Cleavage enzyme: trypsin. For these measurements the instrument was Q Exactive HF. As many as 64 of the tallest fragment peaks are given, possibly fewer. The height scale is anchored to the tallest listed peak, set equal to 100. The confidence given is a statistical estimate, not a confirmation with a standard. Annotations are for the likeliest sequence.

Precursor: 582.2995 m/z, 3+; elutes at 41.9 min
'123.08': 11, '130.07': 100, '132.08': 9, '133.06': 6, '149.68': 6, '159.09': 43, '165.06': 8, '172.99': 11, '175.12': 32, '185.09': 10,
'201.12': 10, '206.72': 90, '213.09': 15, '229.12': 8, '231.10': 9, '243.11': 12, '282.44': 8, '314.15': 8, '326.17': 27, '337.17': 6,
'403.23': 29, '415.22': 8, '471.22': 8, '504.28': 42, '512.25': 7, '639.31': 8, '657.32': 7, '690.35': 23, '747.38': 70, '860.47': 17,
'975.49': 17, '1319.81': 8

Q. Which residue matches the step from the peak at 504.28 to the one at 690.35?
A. A residue mass of 186.08, that of tryptophan (W), matches the observed gap of 186.07.

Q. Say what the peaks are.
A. 175.12 = y1 | 403.23 = y3 | 504.28 = y4 | 690.35 = y5 | 747.38 = y6 | 860.47 = y7 | 975.49 = y8 | 231.10 = b2 | 415.22 = b4 | 657.32 = b6 | 337.17 = y5-NH3^2+ | 213.09 = b2-H2O | 326.17 = b3-H2O | 639.31 = b6-H2O | 201.12 = int TV | 229.12 = int LD | 243.11 = int NQ | 159.09 = imm W

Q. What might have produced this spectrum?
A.
- ETLANQLDIGWTVER	99%

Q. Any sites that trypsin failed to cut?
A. None were missed.

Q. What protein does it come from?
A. DNA-directed RNA polymerase subunit Rpo1N (rpoA1, A0A5C0XPL7), residues 400 to 414 (shared; other genes: 1).